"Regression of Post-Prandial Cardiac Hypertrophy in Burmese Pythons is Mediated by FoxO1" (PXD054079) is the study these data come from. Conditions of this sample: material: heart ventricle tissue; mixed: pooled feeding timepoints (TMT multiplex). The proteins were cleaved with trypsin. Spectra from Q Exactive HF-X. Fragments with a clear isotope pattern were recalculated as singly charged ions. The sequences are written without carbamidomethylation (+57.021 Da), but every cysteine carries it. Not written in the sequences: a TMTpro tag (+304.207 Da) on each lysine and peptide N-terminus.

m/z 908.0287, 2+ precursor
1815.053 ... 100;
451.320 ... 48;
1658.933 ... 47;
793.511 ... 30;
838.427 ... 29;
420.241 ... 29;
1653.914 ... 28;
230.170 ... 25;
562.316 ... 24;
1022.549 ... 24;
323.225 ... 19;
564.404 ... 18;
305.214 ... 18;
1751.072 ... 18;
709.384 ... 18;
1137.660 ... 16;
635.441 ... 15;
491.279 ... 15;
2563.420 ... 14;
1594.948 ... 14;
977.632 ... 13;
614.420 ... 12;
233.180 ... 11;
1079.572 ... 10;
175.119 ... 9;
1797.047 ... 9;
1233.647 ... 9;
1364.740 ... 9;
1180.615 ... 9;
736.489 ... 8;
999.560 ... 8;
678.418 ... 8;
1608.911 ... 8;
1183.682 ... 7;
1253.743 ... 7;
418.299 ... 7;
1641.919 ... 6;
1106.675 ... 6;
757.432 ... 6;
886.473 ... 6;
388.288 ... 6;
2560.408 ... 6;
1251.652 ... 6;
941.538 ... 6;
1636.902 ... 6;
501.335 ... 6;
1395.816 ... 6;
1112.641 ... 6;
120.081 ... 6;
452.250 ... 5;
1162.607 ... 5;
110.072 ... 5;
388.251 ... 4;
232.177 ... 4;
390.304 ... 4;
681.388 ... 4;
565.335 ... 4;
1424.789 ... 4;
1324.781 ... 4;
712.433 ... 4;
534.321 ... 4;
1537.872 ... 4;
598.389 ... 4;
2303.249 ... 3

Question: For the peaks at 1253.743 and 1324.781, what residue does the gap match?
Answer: The spacing of 71.038 matches alanine (A), whose residue mass is 71.037.

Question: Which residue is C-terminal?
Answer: K (lysine).

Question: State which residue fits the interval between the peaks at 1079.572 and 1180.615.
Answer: The residue matching the gap of 101.043 is threonine (T), residue mass 101.048.

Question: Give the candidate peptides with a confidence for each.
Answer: DAAFEALGTALK - 99%

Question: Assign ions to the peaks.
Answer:
120.081 immonium F
305.214 whole tag
420.241 b1
451.320 y1
491.279 b2
534.321 a3
562.316 b3
564.404 y2
635.441 y3
681.388 a4
709.384 b4
736.489 y4
793.511 y5
838.427 b5
977.632 y7
1022.549 b7
1079.572 b8
1106.675 y8
1162.607 b9-H2O
1180.615 b9
1233.647 b10-H2O
1251.652 b10
1253.743 y9
1324.781 y10
1364.740 b11
1395.816 y11
1815.053 precursor

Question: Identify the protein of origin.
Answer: Cytoskeleton-associated protein 5 isoform X1 (CKAP5, A0A9F5IZQ9), residues 458 to 469.

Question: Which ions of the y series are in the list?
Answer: y1, y2, y3, y4, y5, y7, y8, y9, y10 and y11.

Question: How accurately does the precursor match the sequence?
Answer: Calculated m/z: 908.0290; error: -0.4 ppm.

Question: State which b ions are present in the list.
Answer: b1, b2, b3, b4, b5, b7, b8, b9, b10 and b11.